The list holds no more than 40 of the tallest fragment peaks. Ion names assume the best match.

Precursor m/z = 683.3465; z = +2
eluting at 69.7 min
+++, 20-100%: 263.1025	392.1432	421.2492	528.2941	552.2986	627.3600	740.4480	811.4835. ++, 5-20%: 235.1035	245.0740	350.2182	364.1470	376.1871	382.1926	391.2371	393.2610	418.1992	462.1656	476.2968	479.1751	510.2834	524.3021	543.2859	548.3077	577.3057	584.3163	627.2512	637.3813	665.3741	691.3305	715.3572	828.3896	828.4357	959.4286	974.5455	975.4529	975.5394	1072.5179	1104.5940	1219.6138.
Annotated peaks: 235.1035 [a2], 245.0740 [internal DE], 263.1025 [b2], 350.2182 [internal LVH], 364.1470 [a3], 382.1926 [internal HMI], 391.2371 [y3], 392.1432 [b3], 479.1751 [internal DEYA], 510.2834 [y4-H2O], 528.2941 [y4], 543.2859 [y9-H2O++], 552.2986 [y9++], 627.3600 [y5], 740.4480 [y6], 811.4835 [y7], 974.5455 [y8], 975.4529 [b8]
Interpretation: FDEYALVHMIK (firm, 99%)
Mods: none; Mass error: -1.0 ppm; Matched intensity: 65%; Bond coverage: 7 of 10; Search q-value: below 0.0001; Protein match: Lipocalin-like (LOC113042283, A0A6P6JEW4); Order taken from the database: F1-D2, M9-K11

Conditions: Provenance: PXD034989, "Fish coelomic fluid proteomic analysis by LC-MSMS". Digestion: trypsin. Mass spectrometer used: timsTOF Pro.